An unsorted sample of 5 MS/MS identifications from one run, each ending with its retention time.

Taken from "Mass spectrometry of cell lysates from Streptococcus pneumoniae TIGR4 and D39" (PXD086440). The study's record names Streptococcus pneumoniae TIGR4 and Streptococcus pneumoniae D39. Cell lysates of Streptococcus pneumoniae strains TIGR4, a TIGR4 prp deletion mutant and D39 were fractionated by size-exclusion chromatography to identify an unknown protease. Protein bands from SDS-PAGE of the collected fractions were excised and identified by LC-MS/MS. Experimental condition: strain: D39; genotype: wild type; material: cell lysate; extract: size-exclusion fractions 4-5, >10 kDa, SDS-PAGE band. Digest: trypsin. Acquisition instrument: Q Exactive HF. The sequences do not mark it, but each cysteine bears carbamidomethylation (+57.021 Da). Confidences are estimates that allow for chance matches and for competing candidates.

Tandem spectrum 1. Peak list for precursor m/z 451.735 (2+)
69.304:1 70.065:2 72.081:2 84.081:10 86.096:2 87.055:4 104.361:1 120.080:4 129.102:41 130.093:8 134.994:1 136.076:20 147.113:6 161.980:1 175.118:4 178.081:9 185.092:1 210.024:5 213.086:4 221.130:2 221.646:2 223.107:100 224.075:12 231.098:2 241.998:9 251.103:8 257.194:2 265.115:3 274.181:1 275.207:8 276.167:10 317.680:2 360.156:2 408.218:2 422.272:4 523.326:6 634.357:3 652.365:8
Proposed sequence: SYETFKK
Estimated probability: 99%
Fragment ions: 84.081 = imm(K-NH3) | 120.080 = imm(F) | 129.102 = y1-H2O+ | 136.076 = imm(Y) | 147.113 = y1+ | 213.086 = int. ET-H2O | 223.107 = a2+ | 231.098 = int. ET | 251.103 = b2+ | 275.207 = y2+ | 317.680 = y5-H2O++ | 408.218 = y6++ | 422.272 = y3+ | 523.326 = y4+ | 634.357 = y5-H2O+ | 652.365 = y5+
Elution time: 17.8 minutes

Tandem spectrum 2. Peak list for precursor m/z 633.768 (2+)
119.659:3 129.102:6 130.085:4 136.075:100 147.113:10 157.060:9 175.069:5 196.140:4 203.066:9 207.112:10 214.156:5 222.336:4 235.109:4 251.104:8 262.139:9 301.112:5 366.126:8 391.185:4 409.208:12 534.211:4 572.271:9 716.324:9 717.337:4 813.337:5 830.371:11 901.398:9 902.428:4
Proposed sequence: SDYANGSYFDK
Estimated probability: 99%
Fragment ions: 129.102 = y1-H2O+ | 130.085 = y1-NH3+ | 136.075 = imm(Y) | 147.113 = y1+ | 175.069 = a2+ | 203.066 = b2+ | 207.112 = int. YA-CO | 235.109 = int. YA | 251.104 = int. SY | 262.139 = y2+ | 366.126 = b3+ | 409.208 = y3+ | 572.271 = y4+ | 716.324 = y6+ | 813.337 = y7-NH3+ | 830.371 = y7+ | 901.398 = y8+
Elution time: 48.2 minutes

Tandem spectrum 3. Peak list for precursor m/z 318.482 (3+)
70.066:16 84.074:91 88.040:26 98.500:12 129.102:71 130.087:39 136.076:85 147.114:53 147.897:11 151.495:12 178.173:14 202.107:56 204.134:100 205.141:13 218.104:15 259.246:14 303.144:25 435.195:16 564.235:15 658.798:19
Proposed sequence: YRDEADGK
Estimated probability: 99%
Fragment ions: 88.040 = imm(D) | 129.102 = y1-H2O+ | 130.087 = y1-NH3+ | 136.076 = imm(Y) | 147.114 = y1+ | 204.134 = y2+ | 218.104 = b3++ | 303.144 = b2-NH3+ | 435.195 = b3+ | 564.235 = b4+
Elution time: 12.3 minutes

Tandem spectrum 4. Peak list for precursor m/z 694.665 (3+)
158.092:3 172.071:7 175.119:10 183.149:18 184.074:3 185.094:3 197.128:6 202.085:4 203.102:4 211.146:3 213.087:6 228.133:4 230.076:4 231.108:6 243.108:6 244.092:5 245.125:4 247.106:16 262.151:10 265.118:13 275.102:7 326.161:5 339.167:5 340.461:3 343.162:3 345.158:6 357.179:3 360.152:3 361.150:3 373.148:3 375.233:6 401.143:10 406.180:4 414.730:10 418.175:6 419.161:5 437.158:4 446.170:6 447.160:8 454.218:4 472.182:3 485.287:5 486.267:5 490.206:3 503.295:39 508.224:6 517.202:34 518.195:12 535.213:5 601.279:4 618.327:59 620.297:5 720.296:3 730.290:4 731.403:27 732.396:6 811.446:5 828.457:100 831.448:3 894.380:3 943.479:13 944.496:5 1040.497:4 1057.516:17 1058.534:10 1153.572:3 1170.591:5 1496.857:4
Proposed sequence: EYGNAFTELNDPIDQLSR
Estimated probability: 99%
Fragment ions: 158.092 = y1-NH3+ | 172.071 = int. GN | 175.119 = y1+ | 213.087 = int. DP | 228.133 = int. LN | 230.076 = int. ND | 243.108 = int. GNA | 244.092 = int. DQ | 245.125 = y2-NH3+ | 262.151 = y2+ | 265.118 = a2+ | 275.102 = b2-H2O+ | 339.167 = int. ELN-H2O | 343.162 = int. LND | 357.179 = int. ELN | 375.233 = y3+ | 414.730 = y7++ | 446.170 = b4-H2O+ | 485.287 = y4-H2O+ | 486.267 = y4-NH3+ | 503.295 = y4+ | 517.202 = b5-H2O+ | 518.195 = b5-NH3+ | 535.213 = b5+ | 618.327 = y5+ | 731.403 = y6+ | 828.457 = y7+ | 943.479 = y8+ | 1040.497 = y9-NH3+ | 1057.516 = y9+ | 1153.572 = y10-NH3+ | 1170.591 = y10+
Elution time: 75.9 minutes

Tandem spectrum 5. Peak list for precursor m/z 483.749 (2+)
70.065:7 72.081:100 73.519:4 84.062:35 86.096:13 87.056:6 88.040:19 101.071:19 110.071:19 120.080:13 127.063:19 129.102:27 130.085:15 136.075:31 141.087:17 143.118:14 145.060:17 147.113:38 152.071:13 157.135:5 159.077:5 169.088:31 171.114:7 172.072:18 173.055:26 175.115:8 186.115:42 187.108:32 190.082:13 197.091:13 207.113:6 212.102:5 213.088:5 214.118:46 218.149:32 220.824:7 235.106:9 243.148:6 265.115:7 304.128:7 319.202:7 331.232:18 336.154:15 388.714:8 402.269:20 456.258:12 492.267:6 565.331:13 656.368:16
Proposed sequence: DGQTYALAK
Estimated probability: 99%
Fragment ions: 86.096 = imm(L/I) | 88.040 = a1+ | 101.071 = imm(Q) | 129.102 = y1-H2O+ | 130.085 = y1-NH3+ | 136.075 = imm(Y) | 145.060 = a2+ | 147.113 = y1+ | 173.055 = b2+ | 218.149 = y2+ | 331.232 = y3+ | 336.154 = int. TYA | 388.714 = y7-H2O++ | 402.269 = y4+ | 565.331 = y5+
Elution time: 41.2 minutes